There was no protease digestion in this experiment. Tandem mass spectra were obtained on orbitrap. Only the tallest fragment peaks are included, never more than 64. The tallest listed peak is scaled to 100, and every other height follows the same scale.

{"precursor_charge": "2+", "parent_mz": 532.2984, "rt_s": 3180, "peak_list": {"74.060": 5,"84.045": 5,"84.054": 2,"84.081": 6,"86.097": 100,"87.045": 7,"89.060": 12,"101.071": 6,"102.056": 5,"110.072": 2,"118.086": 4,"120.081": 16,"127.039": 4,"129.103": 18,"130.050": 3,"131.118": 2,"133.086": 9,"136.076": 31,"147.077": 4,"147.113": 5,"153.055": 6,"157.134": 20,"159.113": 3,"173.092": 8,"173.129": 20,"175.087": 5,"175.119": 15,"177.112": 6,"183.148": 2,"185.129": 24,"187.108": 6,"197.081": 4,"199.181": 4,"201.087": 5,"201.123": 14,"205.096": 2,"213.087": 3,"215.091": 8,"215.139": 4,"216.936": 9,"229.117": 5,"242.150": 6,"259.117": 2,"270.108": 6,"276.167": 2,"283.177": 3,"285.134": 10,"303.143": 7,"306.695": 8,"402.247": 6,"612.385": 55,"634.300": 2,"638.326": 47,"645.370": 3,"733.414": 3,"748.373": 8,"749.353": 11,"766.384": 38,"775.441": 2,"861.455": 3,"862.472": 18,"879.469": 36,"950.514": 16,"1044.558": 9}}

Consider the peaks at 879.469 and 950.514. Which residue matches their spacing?
Peak-to-peak difference 71.045; matches alanine (A), residue mass 71.037.

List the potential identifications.
IAIQSQFTR
How sure: 99%

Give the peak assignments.
74.060  immonium T
84.045  immonium Q-NH3
86.097  immonium L/I
101.071  immonium Q
120.081  immonium F
157.134  a2
175.119  y1
185.129  b2
242.150  internal IQ
276.167  y2
638.326  y5
748.373  y6-H2O
749.353  y6-NH3
766.384  y6
861.455  y7-H2O
879.469  y7
950.514  y8

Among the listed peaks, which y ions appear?
y1, y2, y5, y6, y7 and y8.

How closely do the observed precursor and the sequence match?
The calculated m/z equals 532.2984; accordingly, the error equals +0.1 ppm.

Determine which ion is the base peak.
For m/z 86.097, the assignment is immonium L/I: the immonium ion of leucine or isoleucine.